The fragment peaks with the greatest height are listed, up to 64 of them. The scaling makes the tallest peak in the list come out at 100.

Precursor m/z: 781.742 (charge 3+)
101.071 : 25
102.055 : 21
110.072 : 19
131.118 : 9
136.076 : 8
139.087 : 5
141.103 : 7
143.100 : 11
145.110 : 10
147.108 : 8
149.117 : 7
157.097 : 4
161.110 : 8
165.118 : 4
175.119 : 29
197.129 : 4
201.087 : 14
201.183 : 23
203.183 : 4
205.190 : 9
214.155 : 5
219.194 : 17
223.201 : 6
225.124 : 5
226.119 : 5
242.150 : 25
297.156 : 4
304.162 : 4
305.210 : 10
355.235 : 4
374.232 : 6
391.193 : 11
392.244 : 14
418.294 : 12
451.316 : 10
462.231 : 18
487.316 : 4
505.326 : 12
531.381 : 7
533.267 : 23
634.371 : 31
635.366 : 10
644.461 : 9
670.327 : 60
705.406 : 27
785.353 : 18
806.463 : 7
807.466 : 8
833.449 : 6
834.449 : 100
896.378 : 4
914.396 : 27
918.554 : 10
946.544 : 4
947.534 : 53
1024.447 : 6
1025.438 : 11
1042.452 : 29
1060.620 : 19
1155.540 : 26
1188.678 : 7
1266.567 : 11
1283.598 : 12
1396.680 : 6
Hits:
  (+304.21)-SLEAEILQLQEDHAASER: near certain, 99%
Chemical formula: C92[13C]7H163N28[15N]O36 | Monoisotopic mass: 2342.2021 Da | Intensity explained: 72% | Order not fixed by the main ion series: none
What each peak is:
101.071 : 25 imm Q
102.055 : 21 imm E
110.072 : 19 imm H
131.118 : 9 ?
136.076 : 8 ?
139.087 : 5 ?
141.103 : 7 ?
143.100 : 11 ?
145.110 : 10 ?
147.108 : 8 ?
149.117 : 7 ?
157.097 : 4 ?
161.110 : 8 ?
165.118 : 4 ?
175.119 : 29 y1
197.129 : 4 ?
201.087 : 14 int(EA)
201.183 : 23 ?
203.183 : 4 ?
205.190 : 9 ?
214.155 : 5 int(LQ-CO)
219.194 : 17 ?
223.201 : 6 ?
225.124 : 5 ?
226.119 : 5 ?
242.150 : 25 int(LQ)
297.156 : 4 ?
304.162 : 4 y2
305.210 : 10 whole tag
355.235 : 4 int(ILQ)
374.232 : 6 ?
391.193 : 11 y3
392.244 : 14 b1
418.294 : 12 ?
451.316 : 10 ?
462.231 : 18 y4
487.316 : 4 b2-H2O
505.326 : 12 b2
531.381 : 7 ?
533.267 : 23 y5
634.371 : 31 b3
635.366 : 10 ?
644.461 : 9 ?
670.327 : 60 y6
705.406 : 27 b4
785.353 : 18 y7
806.463 : 7 ?
807.466 : 8 ?
833.449 : 6 ?
834.449 : 100 b5
896.378 : 4 y8-H2O
914.396 : 27 y8
918.554 : 10 ?
946.544 : 4 ?
947.534 : 53 b6
1024.447 : 6 y9-H2O
1025.438 : 11 ?
1042.452 : 29 y9
1060.620 : 19 b7
1155.540 : 26 y10
1188.678 : 7 b8
1266.567 : 11 y11-NH3
1283.598 : 12 y11
1396.680 : 6 y12

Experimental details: Biological source: Acanthochromis polyacanthus. Sample details: material: whole brain; time: juvenile, 5 weeks old; extract: protein, tryptic peptides, SCX fractionated; mixed channels: control and elevated CO2 (short-term, long-term, inter-generational) for sensitive and tolerant parental phenotypes. Protein digestion was performed with trypsin. Data acquired on Q Exactive HF.